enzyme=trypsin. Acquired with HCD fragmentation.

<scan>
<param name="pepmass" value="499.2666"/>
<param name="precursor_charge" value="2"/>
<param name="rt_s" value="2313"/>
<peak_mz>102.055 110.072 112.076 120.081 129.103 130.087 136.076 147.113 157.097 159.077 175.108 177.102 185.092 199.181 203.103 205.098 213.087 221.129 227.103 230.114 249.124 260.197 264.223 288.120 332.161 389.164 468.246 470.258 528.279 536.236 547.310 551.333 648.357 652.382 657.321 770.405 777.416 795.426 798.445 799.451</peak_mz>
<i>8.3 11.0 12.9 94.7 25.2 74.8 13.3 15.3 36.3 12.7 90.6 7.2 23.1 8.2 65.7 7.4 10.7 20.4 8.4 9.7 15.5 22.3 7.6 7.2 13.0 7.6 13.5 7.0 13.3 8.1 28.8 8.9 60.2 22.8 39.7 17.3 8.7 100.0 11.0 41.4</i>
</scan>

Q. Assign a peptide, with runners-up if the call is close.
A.
* TTFTSAQ(+0.98)LK [0.99]

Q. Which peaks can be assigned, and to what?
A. 147.113: y(1) | 260.197: y(2) | 547.310: y(5) | 648.357: y(6) | 795.426: y(7) | 203.103: b(2) | 129.103: y(1)-H2O | 130.087: y(1)-NH3 | 777.416: y(7)-H2O | 185.092: b(2)-H2O | 332.161: b(3)-H2O | 175.108: a(2) | 159.077: SA internal | 221.129: TF-CO internal | 249.124: TF internal | 288.120: SAQ(+0.98) internal | 389.164: TSAQ(+0.98) internal | 120.081: imm. F

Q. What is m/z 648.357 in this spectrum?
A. mz=648.357; ion=y(6); description=the last 6 residues (TSAQLK), charge 1+

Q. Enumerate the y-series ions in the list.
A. y1, y2, y5, y6 and y7.

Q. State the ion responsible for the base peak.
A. That's y(7) at m/z 795.426, in other words the last 7 residues (FTSAQLK), charge 1+.

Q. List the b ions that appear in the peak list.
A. b2.